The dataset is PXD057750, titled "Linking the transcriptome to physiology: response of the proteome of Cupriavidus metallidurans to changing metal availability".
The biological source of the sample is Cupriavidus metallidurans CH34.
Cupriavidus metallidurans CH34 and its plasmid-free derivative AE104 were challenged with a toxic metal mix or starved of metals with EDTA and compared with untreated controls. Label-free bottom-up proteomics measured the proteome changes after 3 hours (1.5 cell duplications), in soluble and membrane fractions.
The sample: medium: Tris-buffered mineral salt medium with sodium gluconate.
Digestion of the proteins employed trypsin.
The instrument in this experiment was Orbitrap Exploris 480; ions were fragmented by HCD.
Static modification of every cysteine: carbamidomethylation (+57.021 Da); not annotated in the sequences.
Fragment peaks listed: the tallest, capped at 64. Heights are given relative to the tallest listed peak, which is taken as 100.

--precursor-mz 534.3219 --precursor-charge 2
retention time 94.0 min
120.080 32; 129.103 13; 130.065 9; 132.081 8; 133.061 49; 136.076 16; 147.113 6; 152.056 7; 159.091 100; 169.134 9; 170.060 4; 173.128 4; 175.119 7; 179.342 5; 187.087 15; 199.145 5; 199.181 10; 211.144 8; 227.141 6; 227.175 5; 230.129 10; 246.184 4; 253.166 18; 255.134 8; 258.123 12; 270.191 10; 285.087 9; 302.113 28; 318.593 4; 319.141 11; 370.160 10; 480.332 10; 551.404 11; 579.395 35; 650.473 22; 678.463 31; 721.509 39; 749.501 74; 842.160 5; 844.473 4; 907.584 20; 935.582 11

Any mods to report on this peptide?
No, none to report.

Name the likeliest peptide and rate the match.
#1 LRPIVVAWN: 0.99

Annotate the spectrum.
| m/z | ion |
|---|---|
| 159.091 | imm(W) |
| 749.501 | b7 |
| 133.061 | y1 |
| 721.509 | a7 |
| 579.395 | b5 |
| 678.463 | b6 |
| 302.113 | y2-NH3 |
| 650.473 | a6 |
| 907.584 | a8 |
| 253.166 | b2-NH3 |
| 258.123 | AW internal |
| 319.141 | y2 |
| 551.404 | a5 |
| 935.582 | b8 |
| 270.191 | b2 |
| 230.129 | AW-CO internal |
| 480.332 | b4 |
| 211.144 | PI internal |
| 199.145 | VV internal |